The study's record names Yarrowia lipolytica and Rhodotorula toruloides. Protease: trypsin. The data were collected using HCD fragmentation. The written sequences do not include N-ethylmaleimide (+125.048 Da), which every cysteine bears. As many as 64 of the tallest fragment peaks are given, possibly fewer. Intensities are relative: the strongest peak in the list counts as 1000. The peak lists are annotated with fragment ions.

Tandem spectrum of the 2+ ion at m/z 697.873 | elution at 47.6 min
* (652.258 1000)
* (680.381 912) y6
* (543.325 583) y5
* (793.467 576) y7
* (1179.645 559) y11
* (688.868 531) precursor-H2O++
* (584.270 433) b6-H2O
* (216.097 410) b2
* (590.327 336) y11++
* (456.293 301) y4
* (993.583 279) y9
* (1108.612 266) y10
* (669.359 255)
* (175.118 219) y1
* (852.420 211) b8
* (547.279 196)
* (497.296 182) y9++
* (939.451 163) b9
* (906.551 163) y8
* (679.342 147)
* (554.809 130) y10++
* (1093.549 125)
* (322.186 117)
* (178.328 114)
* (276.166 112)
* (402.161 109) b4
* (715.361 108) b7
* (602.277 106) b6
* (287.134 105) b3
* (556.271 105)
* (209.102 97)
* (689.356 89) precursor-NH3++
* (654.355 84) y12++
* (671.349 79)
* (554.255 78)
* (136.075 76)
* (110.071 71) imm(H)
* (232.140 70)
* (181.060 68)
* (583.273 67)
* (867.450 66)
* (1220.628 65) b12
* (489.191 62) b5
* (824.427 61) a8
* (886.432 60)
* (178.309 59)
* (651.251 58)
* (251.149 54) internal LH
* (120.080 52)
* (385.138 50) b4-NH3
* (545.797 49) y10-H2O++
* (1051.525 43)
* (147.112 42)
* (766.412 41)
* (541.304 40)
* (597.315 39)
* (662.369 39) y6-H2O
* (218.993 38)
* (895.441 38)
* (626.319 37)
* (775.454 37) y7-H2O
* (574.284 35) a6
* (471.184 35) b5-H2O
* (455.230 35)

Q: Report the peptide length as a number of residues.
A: Residues: 13.

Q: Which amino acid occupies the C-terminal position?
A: Arginine (R)

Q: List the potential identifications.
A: SQADSLLHSPALR (confidence 99%)

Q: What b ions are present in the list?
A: b2, b3, b4, b5, b6, b7, b8, b9 and b12.